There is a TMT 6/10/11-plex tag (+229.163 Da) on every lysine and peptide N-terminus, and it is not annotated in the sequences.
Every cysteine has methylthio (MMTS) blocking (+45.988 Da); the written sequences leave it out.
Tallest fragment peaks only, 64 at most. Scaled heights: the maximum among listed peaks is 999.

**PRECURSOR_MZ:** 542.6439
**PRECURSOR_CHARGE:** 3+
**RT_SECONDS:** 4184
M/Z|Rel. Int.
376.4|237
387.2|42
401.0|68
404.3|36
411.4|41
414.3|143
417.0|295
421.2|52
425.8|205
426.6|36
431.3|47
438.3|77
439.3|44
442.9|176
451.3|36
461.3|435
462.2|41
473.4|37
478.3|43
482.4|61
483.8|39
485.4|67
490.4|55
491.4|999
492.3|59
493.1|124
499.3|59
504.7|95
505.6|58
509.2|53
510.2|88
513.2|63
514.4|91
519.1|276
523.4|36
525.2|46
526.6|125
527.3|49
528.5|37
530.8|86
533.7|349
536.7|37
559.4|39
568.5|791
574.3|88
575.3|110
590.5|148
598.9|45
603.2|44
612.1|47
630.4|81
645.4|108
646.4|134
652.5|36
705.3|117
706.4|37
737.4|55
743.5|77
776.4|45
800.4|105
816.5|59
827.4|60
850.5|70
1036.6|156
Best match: VSYASLADVDK (prob. 99%)
Calculated mass: 1624.9078 Da
Precursor error: +1.3 ppm
Share of listed intensity explained: 53%
Backbone bonds with an ion: 6 of 10
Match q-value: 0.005
Labelled peaks: 376.4 y1; 417.0 b6-H2O^2+; 425.8 b6^2+; 461.3 b7^2+; 473.4 y2-H2O; 491.4 y2; 492.3 y2 13C; 519.1 b8^2+; 568.5 b9^2+; 590.5 y3; 705.3 y4; 706.4 y4 13C; 737.4 b5; 776.4 y5; 850.5 b6; 1036.6 b8

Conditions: The specimen is from Homo sapiens. enzyme=trypsin. Acquired on Orbitrap Fusion Lumos with CID. Fragments were measured at unit resolution, so match them within 0.5 m/z.